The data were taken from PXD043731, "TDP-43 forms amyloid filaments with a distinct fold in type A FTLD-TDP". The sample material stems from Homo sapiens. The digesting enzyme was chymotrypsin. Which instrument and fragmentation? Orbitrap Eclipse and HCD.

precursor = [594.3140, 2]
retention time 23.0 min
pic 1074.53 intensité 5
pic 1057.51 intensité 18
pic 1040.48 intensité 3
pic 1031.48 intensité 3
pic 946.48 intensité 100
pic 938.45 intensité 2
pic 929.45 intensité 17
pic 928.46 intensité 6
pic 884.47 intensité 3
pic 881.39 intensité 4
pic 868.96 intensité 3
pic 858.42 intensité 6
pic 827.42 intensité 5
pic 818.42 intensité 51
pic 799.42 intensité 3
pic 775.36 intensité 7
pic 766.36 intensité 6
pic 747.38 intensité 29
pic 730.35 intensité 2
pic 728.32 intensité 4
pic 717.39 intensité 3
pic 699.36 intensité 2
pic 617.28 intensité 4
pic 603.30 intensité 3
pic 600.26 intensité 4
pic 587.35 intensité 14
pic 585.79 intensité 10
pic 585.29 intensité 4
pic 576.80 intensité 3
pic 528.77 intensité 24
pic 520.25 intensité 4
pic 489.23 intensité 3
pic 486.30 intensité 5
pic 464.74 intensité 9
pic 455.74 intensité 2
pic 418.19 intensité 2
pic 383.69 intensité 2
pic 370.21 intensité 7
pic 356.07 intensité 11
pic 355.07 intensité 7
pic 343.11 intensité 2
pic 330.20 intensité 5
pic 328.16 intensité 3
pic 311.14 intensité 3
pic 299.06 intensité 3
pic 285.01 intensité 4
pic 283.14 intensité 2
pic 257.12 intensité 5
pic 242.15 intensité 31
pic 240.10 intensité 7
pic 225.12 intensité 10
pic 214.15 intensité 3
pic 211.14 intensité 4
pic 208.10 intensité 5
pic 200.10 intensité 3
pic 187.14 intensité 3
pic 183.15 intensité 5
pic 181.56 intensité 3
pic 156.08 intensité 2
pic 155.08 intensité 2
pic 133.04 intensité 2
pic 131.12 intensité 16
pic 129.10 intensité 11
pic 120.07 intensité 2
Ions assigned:
120.07: y1 +T
330.20: y3 +PI
486.30: y4 +R
587.35: y5 +T
747.38: y6 +C[Carbamidomethyl]
818.42: y7 +A
946.48: y8 +Q
1074.53: y9 +Q
242.15: b2 +IQ
370.21: b3 +Q
858.42: b7
730.35: y6-NH3
928.46: y8-H2O
929.45: y8-NH3
464.74: y8-H2O++
1057.51: y9-NH3
528.77: y9-H2O++
225.12: b2-NH3
938.45: b8-NH3
214.15: a2
183.15: internal-PI-CO
200.10: internal-QA
211.14: internal-PI
257.12: internal-QQ
328.16: internal-QQA
418.19: internal-C[Carbamidomethyl]TR
489.23: internal-AC[Carbamidomethyl]TR
133.04: imm(C(cam))
ID: IQQAC[Carbamidomethyl]TRPIT
Match probability: 99%
Competing matches: -
Mods: carbamidomethylation on C5
Cleavages seen: 8 of 9
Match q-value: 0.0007